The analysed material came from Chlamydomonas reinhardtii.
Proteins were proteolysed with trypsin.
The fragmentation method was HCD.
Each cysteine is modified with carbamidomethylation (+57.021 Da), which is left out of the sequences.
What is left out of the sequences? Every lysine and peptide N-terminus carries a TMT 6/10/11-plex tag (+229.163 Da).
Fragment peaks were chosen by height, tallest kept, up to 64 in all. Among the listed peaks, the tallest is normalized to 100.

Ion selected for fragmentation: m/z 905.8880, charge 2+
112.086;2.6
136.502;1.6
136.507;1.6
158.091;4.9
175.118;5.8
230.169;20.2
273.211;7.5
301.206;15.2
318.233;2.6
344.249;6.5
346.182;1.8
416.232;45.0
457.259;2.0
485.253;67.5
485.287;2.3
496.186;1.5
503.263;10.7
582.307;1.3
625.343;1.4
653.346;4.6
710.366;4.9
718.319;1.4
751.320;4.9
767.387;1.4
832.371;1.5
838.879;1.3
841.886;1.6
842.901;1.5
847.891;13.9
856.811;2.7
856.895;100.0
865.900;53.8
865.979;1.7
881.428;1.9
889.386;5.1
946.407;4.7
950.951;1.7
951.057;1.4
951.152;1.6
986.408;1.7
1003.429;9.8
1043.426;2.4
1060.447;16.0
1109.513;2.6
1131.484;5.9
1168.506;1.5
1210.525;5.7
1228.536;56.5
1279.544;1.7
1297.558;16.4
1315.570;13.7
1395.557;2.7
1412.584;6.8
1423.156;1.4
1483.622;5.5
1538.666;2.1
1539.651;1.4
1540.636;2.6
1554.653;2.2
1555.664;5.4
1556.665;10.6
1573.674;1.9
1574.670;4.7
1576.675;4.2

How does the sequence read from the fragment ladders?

Since the precursor at m/z 905.8880 has charge 2+, its neutral mass is 1809.761 Da.

y ladder, read from the C-terminal end, beginning with water plus a proton (19.018):
y1 175.118: +156.100 = R
y(n) 346.182: +171.064 = maybe G + N; order not shown
y(n) 718.319: +372.137 = a stretch that the mass alone does not identify
y(n) 889.386: +171.067 = maybe G + N; order not shown
y(n) 946.407: +57.021 = G
y(n) 1003.429: +57.022 = G
y(n) 1060.447: +57.018 = G
y(n) 1131.484: +71.037 = A
y(n) 1228.536: +97.052 = P
Last y ion to MH+: 582.23 = a stretch that the mass alone does not identify

Beginning at a proton (1.007), read the b ions from the N-terminus:
b1 301.206: +300.199 = A with the terminal +229.16
b2 416.232: +115.026 = D
b(n) 751.320: +335.088 = a stretch that the mass alone does not identify

Joining the ladders at b 416.232 and y 1228.536: 167.01 = S(+79.97)

Result: ADS(ph)PAGGG(171.067 Da)(372.137 Da)(171.064 Da)R, incomplete where a mass is shown.

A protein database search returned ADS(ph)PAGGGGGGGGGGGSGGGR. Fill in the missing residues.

Gap 171.067 -> GGG (171.064)
Gap 372.137 -> GGGGGS (372.139)
Gap 171.064 -> GGG (171.064)
The whole peptide comes to 1809.759 Da, against 1809.761 measured.

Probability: 0.99
Ion assignments: precursor-H3PO4^2 (856.895), b3-H3PO4 (485.253), y18 (1228.536), b2 (416.232), cleaved tag (230.169), y19-H3PO4 (1297.558), y16 (1060.447), b1 (301.206), y15 (1003.429), a1 (273.211), y20-H3PO4 (1412.584), y17 (1131.484), y1 (175.118), y18-H2O (1210.525), y13 (889.386), b5 (751.320), b6-H3PO4 (710.366), y1-NH3 (158.091), y14 (946.407), b5-H3PO4 (653.346), R-NH3 immonium (112.086), b13-H3PO4 (1109.513), y16-NH3 (1043.426), b20-H3PO4 (1538.666), b9-H3PO4 (881.428), y4 (346.182), y15-NH3 (986.408), b7-H3PO4 (767.387), y10 (718.319), b4-H3PO4 (582.307)